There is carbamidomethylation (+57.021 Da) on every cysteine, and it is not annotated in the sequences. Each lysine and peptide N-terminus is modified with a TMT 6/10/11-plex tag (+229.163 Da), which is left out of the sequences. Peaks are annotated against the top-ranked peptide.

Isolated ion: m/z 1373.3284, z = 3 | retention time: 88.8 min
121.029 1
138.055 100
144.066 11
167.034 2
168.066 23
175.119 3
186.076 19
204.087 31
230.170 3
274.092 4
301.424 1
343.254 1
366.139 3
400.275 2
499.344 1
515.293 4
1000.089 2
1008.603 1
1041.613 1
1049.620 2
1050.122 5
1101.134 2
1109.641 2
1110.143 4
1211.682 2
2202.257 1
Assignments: none made
What it could be: no peptide assigned

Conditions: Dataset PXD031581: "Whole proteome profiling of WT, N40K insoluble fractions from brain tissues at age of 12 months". The biological material was derived from Mus musculus. Recorded for this sample: run type: fraction series; material: hippocampus; time: 12 months of age; extract: RIPA-insoluble fraction (8 M urea, 2% SDS); tmt mix: wild type and N40K transgenic; fraction: 25. The digestion used trypsin. Which instrument and fragmentation? Q Exactive HF and HCD.